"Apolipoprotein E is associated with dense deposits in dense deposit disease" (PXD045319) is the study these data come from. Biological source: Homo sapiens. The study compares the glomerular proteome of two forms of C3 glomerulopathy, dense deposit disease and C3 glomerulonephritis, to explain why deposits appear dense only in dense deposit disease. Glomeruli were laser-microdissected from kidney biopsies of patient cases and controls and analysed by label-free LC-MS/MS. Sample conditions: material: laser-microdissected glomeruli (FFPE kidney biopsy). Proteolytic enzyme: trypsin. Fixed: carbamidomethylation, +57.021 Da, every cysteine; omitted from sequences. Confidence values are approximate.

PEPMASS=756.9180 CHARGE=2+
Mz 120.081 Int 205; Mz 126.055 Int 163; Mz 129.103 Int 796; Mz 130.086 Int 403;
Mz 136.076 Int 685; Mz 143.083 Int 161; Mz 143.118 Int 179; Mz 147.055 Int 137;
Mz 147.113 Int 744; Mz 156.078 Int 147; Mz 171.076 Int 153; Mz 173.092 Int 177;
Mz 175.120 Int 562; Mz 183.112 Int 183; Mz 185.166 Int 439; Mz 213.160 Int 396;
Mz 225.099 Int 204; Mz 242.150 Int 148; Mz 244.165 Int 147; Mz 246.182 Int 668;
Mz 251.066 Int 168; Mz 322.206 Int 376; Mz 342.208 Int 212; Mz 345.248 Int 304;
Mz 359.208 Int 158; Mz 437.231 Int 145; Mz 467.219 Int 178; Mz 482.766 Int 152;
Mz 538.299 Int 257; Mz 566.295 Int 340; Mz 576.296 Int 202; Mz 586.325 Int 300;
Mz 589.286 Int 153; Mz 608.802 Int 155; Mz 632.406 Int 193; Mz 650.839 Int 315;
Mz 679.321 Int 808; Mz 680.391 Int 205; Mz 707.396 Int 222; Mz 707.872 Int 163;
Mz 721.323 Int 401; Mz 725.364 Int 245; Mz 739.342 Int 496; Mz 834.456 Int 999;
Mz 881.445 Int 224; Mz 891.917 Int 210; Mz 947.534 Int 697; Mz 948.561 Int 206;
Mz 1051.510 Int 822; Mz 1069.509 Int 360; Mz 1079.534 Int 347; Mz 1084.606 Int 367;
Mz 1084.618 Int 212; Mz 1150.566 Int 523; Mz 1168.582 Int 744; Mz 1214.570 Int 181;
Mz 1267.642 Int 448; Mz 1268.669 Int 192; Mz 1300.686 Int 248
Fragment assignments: 147.113 [y1 +K] | 246.182 [y2 +V] | 345.248 [y3 +V] | 632.406 [y6 +TSV] | 834.456 [y8 +SD] | 947.534 [y9 +I] | 1084.606 [y10 +H] | 586.325 [y11++ +S] | 1300.686 [y12 +Q(+0.98)] | 650.839 [y12++] | 707.396 [y13++ +L] | 213.160 [b2 +VL] | 342.208 [b3 +Q(+0.98)] | 566.295 [b5 +SH] | 881.445 [b8 +ISD] | 1069.509 [b10 +TS] | 1168.582 [b11 +V] | 1267.642 [b12 +V] | 129.103 [y1-H2O] | 130.086 [y1-NH3] | 1051.510 [b10-H2O] | 1150.566 [b11-H2O] | 185.166 [a2] | 538.299 [a5] | 225.099 [int. SH]
Call: VLQ(+0.98)SHISDTSVVVK [99%]
Modified residues: deamidation on Q3
Formula: C66H113N17O23
Monoisotopic mass: 1511.8195 Da
Mass error: +1.3 ppm
Backbone bonds with an ion: 11 of 13
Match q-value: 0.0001